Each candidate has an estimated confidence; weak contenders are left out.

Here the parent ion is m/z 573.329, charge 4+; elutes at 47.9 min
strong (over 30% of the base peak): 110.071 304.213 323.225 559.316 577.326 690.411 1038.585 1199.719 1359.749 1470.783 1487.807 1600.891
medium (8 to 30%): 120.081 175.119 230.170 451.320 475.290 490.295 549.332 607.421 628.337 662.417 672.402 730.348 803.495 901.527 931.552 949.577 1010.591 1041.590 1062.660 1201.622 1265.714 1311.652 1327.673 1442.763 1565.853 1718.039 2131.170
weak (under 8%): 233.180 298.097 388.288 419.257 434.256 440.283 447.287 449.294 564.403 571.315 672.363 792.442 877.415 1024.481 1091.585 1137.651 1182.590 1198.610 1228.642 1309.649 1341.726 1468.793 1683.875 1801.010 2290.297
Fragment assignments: 175.119 -> y1, 607.421 -> y2, 304.213 -> y2 2+, 949.577 -> y5, 475.290 -> y5 2+, 1062.660 -> y6, 1199.719 -> y7, 1359.749 -> y8, 1487.807 -> y9, 1600.891 -> y10, 1801.010 -> y12, 419.257 -> b2, 490.295 -> b3, 577.326 -> b4, 690.411 -> b5, 803.495 -> b6, 931.552 -> b7, 1091.585 -> b8, 1228.642 -> b9, 1341.726 -> b10, 1683.875 -> b13, 1470.783 -> y9-NH3, 792.442 -> y10-NH3 2+, 559.316 -> b4-H2O, 672.402 -> b5-H2O, 549.332 -> a4, 662.417 -> a5, 2290.297 -> parent, 298.097 -> int. C[+57.0215]H, 110.071 -> imm. H
What it could be:
1. [+304.2071]-GGASIIQC[+57.0215]HILNDK[+304.2071]R	99%
Chemical formula: C86[13C]14H170N26[15N]4O28S; Monoisotopic mass: 2289.2873 Da; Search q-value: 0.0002; Protein: WD repeat-containing protein 48 (Wdr48, A6I3Y0); Protein's organism: Rattus norvegicus; Observed mass: 2289.287 Da; Order not fixed by the main ion series: G1-G2, L11-D13

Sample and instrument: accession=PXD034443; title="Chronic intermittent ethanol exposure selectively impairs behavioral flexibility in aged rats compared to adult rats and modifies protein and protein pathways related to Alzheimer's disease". The sample was taken from Rattus norvegicus. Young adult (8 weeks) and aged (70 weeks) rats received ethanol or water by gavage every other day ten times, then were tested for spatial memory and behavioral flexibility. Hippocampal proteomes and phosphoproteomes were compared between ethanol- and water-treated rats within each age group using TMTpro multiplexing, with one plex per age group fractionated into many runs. Recorded for this sample: material: hippocampus; time: aged (70 weeks old at start); tmt mix: ethanol gavage and water gavage rats; fraction: 12. enzyme=trypsin. The instrument used was Q Exactive HF.